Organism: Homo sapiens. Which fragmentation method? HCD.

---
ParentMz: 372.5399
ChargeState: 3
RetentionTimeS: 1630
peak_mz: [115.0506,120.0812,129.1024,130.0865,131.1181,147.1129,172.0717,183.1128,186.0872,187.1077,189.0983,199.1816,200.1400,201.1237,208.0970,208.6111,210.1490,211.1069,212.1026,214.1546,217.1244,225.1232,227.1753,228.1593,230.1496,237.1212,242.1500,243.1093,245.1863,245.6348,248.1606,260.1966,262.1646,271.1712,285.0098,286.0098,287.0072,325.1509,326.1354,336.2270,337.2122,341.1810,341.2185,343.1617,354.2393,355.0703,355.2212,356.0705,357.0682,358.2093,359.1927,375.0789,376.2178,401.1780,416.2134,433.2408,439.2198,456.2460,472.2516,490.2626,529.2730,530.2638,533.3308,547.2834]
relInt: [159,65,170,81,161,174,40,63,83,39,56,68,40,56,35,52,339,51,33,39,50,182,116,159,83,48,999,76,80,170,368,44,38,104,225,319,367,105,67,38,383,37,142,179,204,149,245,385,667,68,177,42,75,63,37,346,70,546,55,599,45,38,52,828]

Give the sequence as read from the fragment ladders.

The precursor, m/z 372.5399 with charge state 3+, has neutral mass 1114.598 Da.

y series from the C-terminal end, starting value H2O + H+ (19.018):
y1 147.1129: +128.0951 = K
y2 248.1606: +101.0477 = T
y3 376.2178: +128.0572 = Q
y4 433.2408: +57.0230 = G
y5 490.2626: +57.0218 = G
y6 547.2834: +57.0208 = G
Last y ion to MH+: 568.32 = residues left unassigned

b ladder from the N-terminus, baseline proton = 1.007:
b2 242.1500: +241.1427 = perhaps L/I + Q (order unknown)
b3 341.2185: +99.0685 = V
b4 456.2460: +115.0275 = D

Given the precursor mass, the b ion at 456.2460 and the y ion at 547.2834 break bonds that are 113.08 apart: L/I

These singly charged ions give only part of the sequence: <gap 241.1427>VDLGGGQTK. Each L may be isoleucine.

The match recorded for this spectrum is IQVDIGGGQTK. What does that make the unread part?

241.1427 Da is IQ, whose residues add up to 241.143.
Calculated mass 1114.598 Da; observed 1114.598 Da.

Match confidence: 99%
Ion assignments: 115.0506 = int(GG), 129.1024 = y1-H2O, 130.0865 = y1-NH3, 147.1129 = y1, 172.0717 = int(GGG), 186.0872 = int(GQ), 208.6111 = y4-NH3^2, 214.1546 = a2, 217.1244 = y4^2, 225.1232 = b2-NH3, 230.1496 = y2-H2O, 237.1212 = y5-NH3^2, 242.1500 = b2, 243.1093 = int(GGQ), 245.6348 = y5^2, 248.1606 = y2, 341.2185 = b3, 343.1617 = int(QVD), 358.2093 = y3-H2O, 359.1927 = y3-NH3, 376.2178 = y3, 416.2134 = y4-NH3, 433.2408 = y4, 439.2198 = b4-NH3, 456.2460 = b4, 472.2516 = y5-H2O, 490.2626 = y5, 529.2730 = y6-H2O, 547.2834 = y6